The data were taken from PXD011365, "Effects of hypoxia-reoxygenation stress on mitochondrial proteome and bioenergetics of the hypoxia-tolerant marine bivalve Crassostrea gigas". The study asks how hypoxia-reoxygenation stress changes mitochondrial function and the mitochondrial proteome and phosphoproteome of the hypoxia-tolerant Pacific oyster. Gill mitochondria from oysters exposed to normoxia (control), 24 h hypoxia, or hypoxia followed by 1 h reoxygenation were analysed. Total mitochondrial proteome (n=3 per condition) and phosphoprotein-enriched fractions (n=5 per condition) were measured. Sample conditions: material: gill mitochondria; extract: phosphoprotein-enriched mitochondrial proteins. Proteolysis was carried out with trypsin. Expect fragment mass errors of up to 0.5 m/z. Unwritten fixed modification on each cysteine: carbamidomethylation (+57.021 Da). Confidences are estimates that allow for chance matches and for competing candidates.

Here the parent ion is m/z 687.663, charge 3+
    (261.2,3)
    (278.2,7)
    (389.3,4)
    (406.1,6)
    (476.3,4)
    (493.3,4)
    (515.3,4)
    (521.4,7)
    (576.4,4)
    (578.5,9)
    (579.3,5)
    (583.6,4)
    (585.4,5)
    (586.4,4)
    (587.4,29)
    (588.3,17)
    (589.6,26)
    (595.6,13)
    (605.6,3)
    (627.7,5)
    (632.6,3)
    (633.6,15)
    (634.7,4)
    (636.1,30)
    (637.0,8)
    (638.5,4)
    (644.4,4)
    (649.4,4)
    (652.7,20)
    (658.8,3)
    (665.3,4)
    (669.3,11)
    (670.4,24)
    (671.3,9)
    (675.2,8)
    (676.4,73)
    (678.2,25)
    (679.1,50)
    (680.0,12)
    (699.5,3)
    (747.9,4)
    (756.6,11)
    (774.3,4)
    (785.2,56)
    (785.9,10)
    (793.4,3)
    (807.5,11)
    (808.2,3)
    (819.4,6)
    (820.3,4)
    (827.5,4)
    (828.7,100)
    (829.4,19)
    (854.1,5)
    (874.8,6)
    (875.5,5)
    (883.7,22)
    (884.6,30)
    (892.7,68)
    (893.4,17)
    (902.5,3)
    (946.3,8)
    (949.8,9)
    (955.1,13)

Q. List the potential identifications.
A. YNQSGQLTQTIQHDNTGR (prob. 99%)

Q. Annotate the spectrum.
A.
827.5 y7
521.4 y9++
585.4 y10++
636.1 y11++
756.6 y13++
785.2 y14++
828.7 y15++
892.7 y16++
595.6 y16+++
949.8 y17++
633.6 y17+++
278.2 b2
406.1 b3
493.3 b4
678.2 b6
774.3 b7-NH3

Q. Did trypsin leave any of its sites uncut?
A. No site was missed.

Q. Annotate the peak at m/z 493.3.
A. Peak at m/z 493.3, assigned b4: the first 4 residues (YNQS), charge 1+.